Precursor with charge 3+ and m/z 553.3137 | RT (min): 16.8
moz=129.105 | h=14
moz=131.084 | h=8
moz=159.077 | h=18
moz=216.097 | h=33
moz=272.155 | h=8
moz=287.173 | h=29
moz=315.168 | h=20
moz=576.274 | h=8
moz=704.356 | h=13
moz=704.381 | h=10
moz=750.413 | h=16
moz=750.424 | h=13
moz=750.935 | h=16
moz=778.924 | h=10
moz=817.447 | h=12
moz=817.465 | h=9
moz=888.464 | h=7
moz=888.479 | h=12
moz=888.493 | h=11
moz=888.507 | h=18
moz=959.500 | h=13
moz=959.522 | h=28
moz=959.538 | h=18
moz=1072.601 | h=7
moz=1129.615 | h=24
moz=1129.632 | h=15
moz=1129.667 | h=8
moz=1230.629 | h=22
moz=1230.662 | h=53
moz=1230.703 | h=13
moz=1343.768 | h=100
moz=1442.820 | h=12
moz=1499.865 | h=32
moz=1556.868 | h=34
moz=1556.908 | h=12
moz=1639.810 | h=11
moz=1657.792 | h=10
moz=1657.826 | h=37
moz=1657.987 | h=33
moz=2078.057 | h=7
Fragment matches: 576.27: y5+, 704.38: y6+ +K, 817.45: y7+ +L, 888.49: y8+ +A, 959.52: y9+ +A, 1072.60: y10+ +L, 1129.63: y11+ +G, 1230.66: y12+ +T, 1343.77: y13+ +I, 1442.82: y14+ +V, 1499.87: y15+ +G, 750.42: y15++, 1556.87: y16+ +G, 159.08: b2+ +TG, 216.10: b3+ +G, 315.17: b4+ +V, 131.08: a2+, 287.17: a4+
Best match: TGGVITGLAALKRQDSA
Assignment confidence: very strong, 99%
Modified residues: none | Calculated mass: 1656.9159 Da | Mass error: +2.0 ppm | Share of listed intensity explained: 57% | Cleavages seen: 12 of 16 | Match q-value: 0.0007 | Source protein: Transmembrane protein 200A (TMEM200A, Q86VY9) | Residues: 4-20 | Observed mass: 1656.919 Da | Order not shown by the fragments: R13-A17

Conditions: The sample comes from Homo sapiens. Conditions of this sample: run type: fraction series; strain: IHW09084; material: HLA-homozygous B lymphoblastoid cells; medium: RPMI with 15% fetal bovine serum and sodium pyruvate; extract: HLA-DQ-bound peptides (SPVL3 antibody affinity eluate); fraction: RP-HPLC fraction 21. No protease digestion was performed before the peptides were measured. For these measurements the instrument was TripleTOF 5600.